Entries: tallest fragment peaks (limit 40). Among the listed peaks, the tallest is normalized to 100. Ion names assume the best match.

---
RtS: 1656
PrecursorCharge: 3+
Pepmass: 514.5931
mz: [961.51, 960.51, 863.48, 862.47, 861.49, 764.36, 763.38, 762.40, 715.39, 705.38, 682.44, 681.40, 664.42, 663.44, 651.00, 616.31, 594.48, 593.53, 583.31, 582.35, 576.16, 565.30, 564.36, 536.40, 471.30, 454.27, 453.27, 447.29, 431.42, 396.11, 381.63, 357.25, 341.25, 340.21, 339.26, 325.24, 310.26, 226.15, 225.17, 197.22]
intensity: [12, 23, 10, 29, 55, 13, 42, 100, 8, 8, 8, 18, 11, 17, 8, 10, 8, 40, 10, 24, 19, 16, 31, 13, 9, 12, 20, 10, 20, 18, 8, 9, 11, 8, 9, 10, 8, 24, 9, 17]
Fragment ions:
310.26 y2 +YK
447.29 y3 +H
705.38 y5 +EE
762.40 y6 +G
861.49 y7 +V
431.42 y7 2+
960.51 y8 +V
593.53 y10 2+ +PQ
396.11 y10 3+
651.00 y11 2+ +D
357.25 b3 +QLD
582.35 b5 +PQ
681.40 b6 +V
341.25 b6 2+
225.17 b2-NH3
339.26 b3-H2O
564.36 b5-H2O
583.31 b5 13C
682.44 b6 13C
763.38 y6 13C
862.47 y7 13C
961.51 y8 13C
Interpretation: QLDPQVVGEEHYK 99%
Monoisotopic mass: 1540.7522 Da | Bonds covered: 8 of 12 | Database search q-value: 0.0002 | Observed mass: 1540.757 Da

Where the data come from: Recorded for this sample: organism: enrichment culture (Acetobacterium wieringae and Comamonas sp.); material: cells; medium: H2/bicarbonate minimal medium; treatment: no isoprene; time: 10 days. Peptides were generated by digestion with trypsin. The peptide ions were fragmented by HCD; the mass spectrometer was Orbitrap Fusion Lumos. The fragment scans are low resolution (about ±0.5 m/z).